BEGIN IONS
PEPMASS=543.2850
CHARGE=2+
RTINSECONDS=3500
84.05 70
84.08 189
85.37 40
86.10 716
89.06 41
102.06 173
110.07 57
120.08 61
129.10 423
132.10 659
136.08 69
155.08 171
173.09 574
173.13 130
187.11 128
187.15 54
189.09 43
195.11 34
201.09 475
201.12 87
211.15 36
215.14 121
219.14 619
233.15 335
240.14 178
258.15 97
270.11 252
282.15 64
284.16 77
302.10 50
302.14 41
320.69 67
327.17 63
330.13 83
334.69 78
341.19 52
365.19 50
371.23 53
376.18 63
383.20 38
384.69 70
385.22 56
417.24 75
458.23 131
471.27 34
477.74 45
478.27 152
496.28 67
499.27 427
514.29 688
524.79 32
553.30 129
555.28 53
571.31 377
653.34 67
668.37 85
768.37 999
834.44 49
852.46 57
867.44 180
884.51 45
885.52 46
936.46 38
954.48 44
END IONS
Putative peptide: REVNPGDVSL (0.90)
Mods: none
Elemental formula: C45H76N14O17
Theoretical neutral mass: 1084.5513 Da
Precursor mass error: +3.8 ppm
Bonds covered: 6 of 9
Protein: 5'-3' DNA helicase ZGRF1 (ZGRF1, Q86YA3)
Measured neutral mass: 1084.555 Da
Labelled peaks: [(84.05, "immonium E-H2O"), (86.10, "immonium L/I"), (102.06, "immonium E"), (132.10, "y1"), (155.08, "int. PG"), (187.11, "int. VS"), (201.12, "y2-H2O"), (219.14, "y2"), (270.11, "int. PGD"), (302.14, "int. DVS"), (327.17, "b6^2"), (376.18, "b7-NH3^2"), (384.69, "b7^2"), (385.22, "b3"), (471.27, "a4"), (477.74, "b9^2"), (499.27, "b4"), (653.34, "b6"), (768.37, "b7"), (867.44, "b8"), (936.46, "b9-H2O")]

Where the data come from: Sample organism: Homo sapiens. Experimental condition: strain: HAP1; material: cultured cells; extract: HLA class I immunopeptides (W6/32 immunoprecipitation). Prep note: protease digestion skipped. Fragmentation was carried out by HCD, with Q Exactive HF as the instrument.